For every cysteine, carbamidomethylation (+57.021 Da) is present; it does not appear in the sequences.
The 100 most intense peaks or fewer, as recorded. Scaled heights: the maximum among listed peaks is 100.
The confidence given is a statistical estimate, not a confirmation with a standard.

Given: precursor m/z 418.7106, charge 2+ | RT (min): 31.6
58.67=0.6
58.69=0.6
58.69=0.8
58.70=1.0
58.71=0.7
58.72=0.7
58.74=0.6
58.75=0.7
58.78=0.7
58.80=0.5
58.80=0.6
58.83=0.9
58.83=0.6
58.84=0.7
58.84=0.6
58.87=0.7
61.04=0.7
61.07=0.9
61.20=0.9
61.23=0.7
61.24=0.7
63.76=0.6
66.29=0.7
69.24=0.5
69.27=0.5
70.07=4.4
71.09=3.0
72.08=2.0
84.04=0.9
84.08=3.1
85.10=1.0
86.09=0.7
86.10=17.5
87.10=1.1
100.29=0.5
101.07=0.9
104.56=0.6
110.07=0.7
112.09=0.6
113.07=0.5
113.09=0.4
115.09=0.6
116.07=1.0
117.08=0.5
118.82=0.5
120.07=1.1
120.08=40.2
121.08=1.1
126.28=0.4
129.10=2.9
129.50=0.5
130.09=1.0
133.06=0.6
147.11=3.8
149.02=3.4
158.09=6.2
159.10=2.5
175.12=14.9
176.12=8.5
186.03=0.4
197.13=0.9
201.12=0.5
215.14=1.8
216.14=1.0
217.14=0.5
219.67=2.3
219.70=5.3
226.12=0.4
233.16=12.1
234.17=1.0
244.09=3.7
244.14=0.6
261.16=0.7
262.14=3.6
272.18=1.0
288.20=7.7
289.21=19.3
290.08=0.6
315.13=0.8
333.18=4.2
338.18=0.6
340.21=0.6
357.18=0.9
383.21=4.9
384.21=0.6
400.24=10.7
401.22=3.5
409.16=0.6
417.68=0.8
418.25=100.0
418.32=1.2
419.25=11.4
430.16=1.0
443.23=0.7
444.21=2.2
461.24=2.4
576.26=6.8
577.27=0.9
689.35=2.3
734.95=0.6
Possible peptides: {"FLDQADK": "99%"}
Modified residues: none | Calculated monoisotopic mass: 835.4076 Da | Precursor mass error: -1.1 ppm | Share of listed intensity explained: 32% | Bonds covered: 6 of 6 | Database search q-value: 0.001 | Source protein: Microtubule-associated protein futsch (futsch, Q9W596) | Residues: 5203-5209 | Protein's organism: Drosophila melanogaster
Peak identities: 120.08 (immonium F); 86.10 (immonium L/I); 233.16 (a2); 576.26 (y5); 333.18 (y3); 147.11 (y1); 244.09 (internal DQ); 262.14 (y2); 84.08 (immonium K-NH3); 129.10 (y1-H2O); 461.24 (y4); 689.35 (y6); 444.21 (y4-NH3); 121.08 (immonium F isotope); 87.10 (immonium L/I isotope); 130.09 (y1-NH3); 234.17 (a2 isotope); 430.16 (internal DQAD); 357.18 (internal LDQ); 101.07 (immonium Q); 577.27 (y5 isotope); 84.04 (immonium Q-NH3); 315.13 (internal DQA); 261.16 (b2); 443.23 (y4-H2O)

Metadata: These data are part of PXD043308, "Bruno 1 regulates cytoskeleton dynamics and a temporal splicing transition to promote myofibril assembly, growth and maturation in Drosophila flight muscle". Sample from Drosophila melanogaster. Sample conditions: material: flight muscle. The protease here was trypsin. The mass spectrometer used was Q Exactive HF, with HCD as the fragmentation method.